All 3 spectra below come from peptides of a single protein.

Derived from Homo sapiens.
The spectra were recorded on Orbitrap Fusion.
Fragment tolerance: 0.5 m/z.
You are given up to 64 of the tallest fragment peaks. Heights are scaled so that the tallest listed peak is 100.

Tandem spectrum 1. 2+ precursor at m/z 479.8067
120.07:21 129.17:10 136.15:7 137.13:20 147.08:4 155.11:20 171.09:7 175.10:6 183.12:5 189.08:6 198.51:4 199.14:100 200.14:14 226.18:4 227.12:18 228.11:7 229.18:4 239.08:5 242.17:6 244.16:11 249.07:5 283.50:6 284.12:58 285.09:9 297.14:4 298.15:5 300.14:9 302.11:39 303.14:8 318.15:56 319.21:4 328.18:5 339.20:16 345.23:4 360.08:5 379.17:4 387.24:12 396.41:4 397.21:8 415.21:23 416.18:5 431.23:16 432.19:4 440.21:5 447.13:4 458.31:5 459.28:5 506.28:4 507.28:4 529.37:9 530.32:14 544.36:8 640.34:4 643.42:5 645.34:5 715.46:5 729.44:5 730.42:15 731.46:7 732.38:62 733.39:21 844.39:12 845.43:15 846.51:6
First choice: LISTLIYK[Label:13C(6)15N(2)] (confident, 99%)
Marked peaks:
* 199.14 = a2
* 732.38 = y6
* 318.15 = y2
* 415.21 = b4
* 733.39 = y6 isotope
* 155.11 = y1
* 137.13 = y1-H2O
* 227.12 = b2
* 431.23 = y3
* 845.43 = y7
* 387.24 = a4
* 300.14 = y2-H2O
* 397.21 = b4-H2O
* 544.36 = y4
* 136.15 = imm(Y)
* 846.51 = y7 isotope
* 645.34 = y5
* 416.18 = b4 isotope
* 715.46 = y6-NH3
* 432.19 = y3 isotope

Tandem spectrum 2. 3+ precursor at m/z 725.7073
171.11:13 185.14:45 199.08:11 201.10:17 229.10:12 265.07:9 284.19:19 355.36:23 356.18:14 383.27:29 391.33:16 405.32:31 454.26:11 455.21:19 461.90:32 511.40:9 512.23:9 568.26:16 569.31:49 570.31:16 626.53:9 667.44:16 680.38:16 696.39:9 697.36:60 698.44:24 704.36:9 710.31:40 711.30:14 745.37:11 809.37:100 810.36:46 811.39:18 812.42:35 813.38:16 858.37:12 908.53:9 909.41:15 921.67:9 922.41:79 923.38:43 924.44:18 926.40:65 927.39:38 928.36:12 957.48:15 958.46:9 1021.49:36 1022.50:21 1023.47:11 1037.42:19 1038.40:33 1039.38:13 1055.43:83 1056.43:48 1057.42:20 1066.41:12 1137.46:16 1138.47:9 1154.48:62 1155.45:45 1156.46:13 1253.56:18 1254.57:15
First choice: M[Oxidation]AK[Label:13C(6)15N(2)]PEEVLVVENDQGEVVR[Label:13C(6)15N(4)] (confident, 99%)
Marked peaks:
* 809.37 = b7
* 1055.43 = y9
* 922.41 = b8
* 926.40 = y8
* 1154.48 = y10
* 697.36 = y6
* 569.31 = y5
* 1056.43 = y9 isotope
* 810.36 = b7 isotope
* 185.14 = y1
* 1155.45 = y10 isotope
* 923.38 = b8 isotope
* 710.31 = b6
* 927.39 = y8 isotope
* 1021.49 = b9
* 812.42 = y7
* 461.90 = b8 2+
* 405.32 = b7 2+
* 383.27 = y3
* 698.44 = y6 isotope
* 1022.50 = b9 isotope
* 284.19 = y2
* 1253.56 = y11
* 201.10 = b2-H2O
* 813.38 = y7 isotope
* 570.31 = y5 isotope
* 680.38 = y6-NH3
* 909.41 = y8-NH3
* 1254.57 = y11 isotope
* 711.30 = b6 isotope
* 511.40 = b9 2+

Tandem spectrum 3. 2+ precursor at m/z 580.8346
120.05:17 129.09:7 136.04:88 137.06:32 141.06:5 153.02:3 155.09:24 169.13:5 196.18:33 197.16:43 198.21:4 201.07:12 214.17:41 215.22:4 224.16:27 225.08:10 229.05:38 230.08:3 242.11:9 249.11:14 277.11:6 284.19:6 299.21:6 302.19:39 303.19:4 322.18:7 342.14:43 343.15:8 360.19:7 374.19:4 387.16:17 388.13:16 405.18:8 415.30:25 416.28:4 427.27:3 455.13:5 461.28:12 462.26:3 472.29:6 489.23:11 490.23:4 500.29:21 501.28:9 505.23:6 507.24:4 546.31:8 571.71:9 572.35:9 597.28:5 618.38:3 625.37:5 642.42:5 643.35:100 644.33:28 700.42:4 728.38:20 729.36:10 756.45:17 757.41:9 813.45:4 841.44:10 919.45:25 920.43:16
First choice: QLYLPMLFK[Label:13C(6)15N(2)] (confident, 99%)
Marked peaks:
* 643.35 = y5
* 136.04 = imm(Y)
* 214.17 = a2
* 302.19 = y2
* 644.33 = y5 isotope
* 224.16 = b2-H2O
* 415.30 = y3
* 919.45 = y7
* 155.09 = y1
* 500.29 = b4-H2O
* 728.38 = b6-H2O
* 756.45 = y6
* 120.05 = imm(F)
* 387.16 = b3-H2O
* 920.43 = y7 isotope
* 841.44 = b7-H2O
* 571.71 = parent-H2O 2+
* 242.11 = b2
* 757.41 = y6 isotope
* 405.18 = b3
* 546.31 = y4
* 322.18 = y5 2+
* 284.19 = y2-H2O
* 597.28 = b5-H2O
* 625.37 = y5-H2O
* 416.28 = y3 isotope

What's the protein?
Exportin-1 (XPO1, O14980).

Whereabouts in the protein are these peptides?
LISTLIYK (246-253), QLYLPMLFK (407-415), MAKPEEVLVVENDQGEVVR (424-442).

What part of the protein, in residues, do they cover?
Covered residues: 36/1071 (3%).